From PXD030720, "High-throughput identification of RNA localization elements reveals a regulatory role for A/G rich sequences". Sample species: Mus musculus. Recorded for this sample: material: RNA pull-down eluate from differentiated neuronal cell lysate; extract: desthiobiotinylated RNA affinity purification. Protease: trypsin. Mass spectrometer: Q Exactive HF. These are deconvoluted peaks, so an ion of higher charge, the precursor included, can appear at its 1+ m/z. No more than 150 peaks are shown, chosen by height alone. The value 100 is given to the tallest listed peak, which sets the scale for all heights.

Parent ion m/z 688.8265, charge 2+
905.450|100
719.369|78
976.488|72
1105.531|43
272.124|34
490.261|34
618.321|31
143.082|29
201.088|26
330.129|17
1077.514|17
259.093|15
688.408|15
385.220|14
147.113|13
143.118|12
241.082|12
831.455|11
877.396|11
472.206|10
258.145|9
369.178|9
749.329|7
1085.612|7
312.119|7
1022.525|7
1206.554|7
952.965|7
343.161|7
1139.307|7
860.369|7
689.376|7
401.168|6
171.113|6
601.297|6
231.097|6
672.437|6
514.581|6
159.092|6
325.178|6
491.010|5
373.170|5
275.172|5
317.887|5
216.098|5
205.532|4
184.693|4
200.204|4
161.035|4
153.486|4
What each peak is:
b2	143.082
y1	147.113
Imm-W	159.092
internal-AE	201.088
internal-QS	216.098
internal-EE-CO	231.097
internal-EE-H2O	241.082
y2-NH3	258.145
internal-EE	259.093
b3	272.124
y2	275.172
internal-AEE-H2O	312.119
internal-AEE	330.129
a4	373.170
y3-H2O	385.220
b4	401.168
b5	472.206
y4	490.261
y5-NH3	601.297
y5	618.321
y6	719.369
y7	905.450
y8	976.488
y9	1105.531
Proposed sequence: AAEEAWTQSQQK
P(correct): 99%
PTMs: none | Explained intensity: 75% | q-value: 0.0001 | Order taken from the database: S9-Q10